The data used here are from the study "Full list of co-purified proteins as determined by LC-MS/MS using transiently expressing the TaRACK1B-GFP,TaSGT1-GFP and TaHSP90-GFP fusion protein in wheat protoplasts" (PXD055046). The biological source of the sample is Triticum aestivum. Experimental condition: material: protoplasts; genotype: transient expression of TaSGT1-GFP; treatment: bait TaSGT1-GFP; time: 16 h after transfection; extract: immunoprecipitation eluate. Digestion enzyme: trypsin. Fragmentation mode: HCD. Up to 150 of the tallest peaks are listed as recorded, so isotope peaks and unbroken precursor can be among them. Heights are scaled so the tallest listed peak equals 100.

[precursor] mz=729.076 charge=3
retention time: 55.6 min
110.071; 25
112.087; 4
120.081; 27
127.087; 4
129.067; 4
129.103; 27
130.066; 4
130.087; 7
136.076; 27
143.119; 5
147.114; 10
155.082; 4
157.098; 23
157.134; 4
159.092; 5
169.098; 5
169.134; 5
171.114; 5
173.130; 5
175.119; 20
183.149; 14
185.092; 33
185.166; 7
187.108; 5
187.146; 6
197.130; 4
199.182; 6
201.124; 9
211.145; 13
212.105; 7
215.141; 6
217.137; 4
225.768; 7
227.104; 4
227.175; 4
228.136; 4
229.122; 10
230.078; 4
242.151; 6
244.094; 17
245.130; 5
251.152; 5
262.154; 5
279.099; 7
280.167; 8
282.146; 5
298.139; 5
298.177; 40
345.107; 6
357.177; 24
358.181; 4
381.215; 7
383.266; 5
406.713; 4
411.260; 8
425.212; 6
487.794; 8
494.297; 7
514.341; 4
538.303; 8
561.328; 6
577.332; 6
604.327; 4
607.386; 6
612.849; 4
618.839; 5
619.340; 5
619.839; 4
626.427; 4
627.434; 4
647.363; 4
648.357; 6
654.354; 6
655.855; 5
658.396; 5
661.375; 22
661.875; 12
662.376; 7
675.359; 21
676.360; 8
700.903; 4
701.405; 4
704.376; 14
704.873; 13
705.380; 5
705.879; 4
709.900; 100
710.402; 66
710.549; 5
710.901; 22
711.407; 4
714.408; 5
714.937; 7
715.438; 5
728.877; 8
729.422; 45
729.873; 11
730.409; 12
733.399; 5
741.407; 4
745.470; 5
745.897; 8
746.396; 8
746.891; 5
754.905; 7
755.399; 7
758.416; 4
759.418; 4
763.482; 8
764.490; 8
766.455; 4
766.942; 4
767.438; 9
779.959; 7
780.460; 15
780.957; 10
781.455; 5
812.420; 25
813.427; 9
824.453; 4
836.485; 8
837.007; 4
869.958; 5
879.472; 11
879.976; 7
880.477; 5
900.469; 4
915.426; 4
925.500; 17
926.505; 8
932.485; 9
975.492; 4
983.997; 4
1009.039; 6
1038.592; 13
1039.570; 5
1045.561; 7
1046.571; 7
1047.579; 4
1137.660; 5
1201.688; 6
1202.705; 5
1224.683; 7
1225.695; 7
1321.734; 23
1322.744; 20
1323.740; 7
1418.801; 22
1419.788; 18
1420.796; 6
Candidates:
* SPLLQDLPPSVILHHLYSR (99%)
Modified residues: none
Calculated monoisotopic mass: 2184.2055 Da
Explained intensity: 57%
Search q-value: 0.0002
Measured neutral mass: 2184.206 Da
Assignments: immonium H = 110.07 | immonium R-NH3 = 112.09 | immonium Y = 136.08 | a2 = 157.10 | internal SV-H2O = 169.10 | y1 = 175.12 | internal PL-CO = 183.15 | b2 = 185.09 | internal SV = 187.11 | internal LL-CO = 199.18 | internal PL = 211.15 | internal LL = 227.18 | internal LQ = 242.15 | internal QD = 244.09 | y2-NH3 = 245.13 | internal LH = 251.15 | y2 = 262.15 | b3-H2O = 280.17 | internal PPS = 282.15 | b3 = 298.18 | internal LQD = 357.18 | internal LQD 13C = 358.18 | internal PPSV = 381.22 | a4 = 383.27 | y6(2+) = 406.71 | b4 = 411.26 | y3 = 425.21 | internal PPSVI = 494.30 | y4 = 538.30 | y10-NH3(2+) = 604.33 | internal PPSVIL = 607.39 | y10(2+) = 612.85 | b6 = 654.35 | y11(2+) = 661.38 | y11(2+) 13C = 661.88 | y11(2+) 13C2 = 662.38 | y5 = 675.36 | y5 13C = 676.36 | y12-H2O(2+) = 700.90 | y12-H2O(2+) 13C = 701.41 | y12(2+) = 709.90 | y12(2+) 13C = 710.40 | y12(2+) 13C2 = 710.90 | y12(2+) 13C3 = 711.41 | y13(2+) = 766.46 | b7 = 767.44 | y6 = 812.42 | y6 13C = 813.43 | b15(2+) = 824.45 | y15-NH3(2+) = 879.47 | y15-NH3(2+) 13C = 879.98 | y15-NH3(2+) 13C2 = 880.48 | y7 = 925.50 | y7 13C = 926.51 | y8 = 1038.59 | y9 = 1137.66 | y10 = 1224.68 | y10 13C = 1225.70 | y11 = 1321.73 | y11 13C = 1322.74 | y11 13C2 = 1323.74 | y12 = 1418.80